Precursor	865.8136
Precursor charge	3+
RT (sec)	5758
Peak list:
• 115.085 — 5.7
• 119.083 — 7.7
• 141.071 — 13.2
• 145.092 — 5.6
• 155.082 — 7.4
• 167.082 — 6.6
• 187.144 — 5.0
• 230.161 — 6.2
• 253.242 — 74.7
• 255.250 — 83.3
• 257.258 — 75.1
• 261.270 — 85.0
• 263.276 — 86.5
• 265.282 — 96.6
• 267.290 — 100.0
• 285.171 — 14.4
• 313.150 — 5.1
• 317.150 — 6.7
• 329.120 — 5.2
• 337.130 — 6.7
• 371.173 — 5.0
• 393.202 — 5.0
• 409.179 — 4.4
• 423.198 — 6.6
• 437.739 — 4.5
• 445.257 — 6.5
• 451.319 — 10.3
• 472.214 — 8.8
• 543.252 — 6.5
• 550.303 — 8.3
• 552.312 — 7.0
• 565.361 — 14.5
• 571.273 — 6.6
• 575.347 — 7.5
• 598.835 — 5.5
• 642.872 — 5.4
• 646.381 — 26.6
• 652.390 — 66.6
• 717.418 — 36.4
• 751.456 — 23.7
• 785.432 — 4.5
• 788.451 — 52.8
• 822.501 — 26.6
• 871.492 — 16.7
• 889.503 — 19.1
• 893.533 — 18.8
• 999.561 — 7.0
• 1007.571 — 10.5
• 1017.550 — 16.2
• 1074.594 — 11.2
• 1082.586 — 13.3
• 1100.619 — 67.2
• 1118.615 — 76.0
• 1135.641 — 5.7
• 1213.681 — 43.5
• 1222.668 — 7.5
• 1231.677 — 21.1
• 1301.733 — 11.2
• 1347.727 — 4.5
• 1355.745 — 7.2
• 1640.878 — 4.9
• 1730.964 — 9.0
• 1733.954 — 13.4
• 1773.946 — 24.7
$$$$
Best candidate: [TMTpro]-QAAAAATQTIAASQNAAVSNK[TMTpro] (prob. 99%)
PTMs: a TMTpro tag on the N-terminus and a TMTpro tag on K21; Elemental formula: C97[13C]14H189N29[15N]4O37; Calculated mass: 2594.4273 Da; Measured neutral mass: 2594.419 Da; Order not shown by the fragments: Q1-A3
Fragment matches: 451.319 (y1 +K[TMTpro]), 565.361 (y2 +N), 652.390 (y3 +S), 751.456 (y4 +V), 822.501 (y5 +A), 893.533 (y6 +A), 1007.571 (y7 +N), 1135.641 (y8 +Q), 1222.668 (y9 +S), 575.347 (b3 +[TMTpro]-QAA), 646.381 (b4 +A), 717.418 (b5 +A), 788.451 (b6 +A), 889.503 (b7 +T), 1017.550 (b8 +Q), 1118.615 (b9 +T), 1231.677 (b10 +I), 1773.946 (b16), 1347.727 (y11-NH3), 871.492 (b7-H2O), 999.561 (b8-H2O), 1100.619 (b9-H2O), 1213.681 (b10-H2O), 1355.745 (b12-H2O)

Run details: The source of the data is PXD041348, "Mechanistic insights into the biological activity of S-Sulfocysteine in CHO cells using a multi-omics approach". The sample is from Cricetulus griseus. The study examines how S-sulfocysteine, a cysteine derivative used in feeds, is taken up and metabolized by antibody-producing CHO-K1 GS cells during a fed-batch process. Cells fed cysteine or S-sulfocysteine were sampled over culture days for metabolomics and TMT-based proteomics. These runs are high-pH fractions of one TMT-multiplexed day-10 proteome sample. Conditions of this sample: run type: fraction series; strain: CHO-K1 GS; material: cells; extract: tryptic peptides, high pH reversed-phase fraction; fraction: fraction 3. The protease here was trypsin. The instrument in this experiment was timsTOF Pro.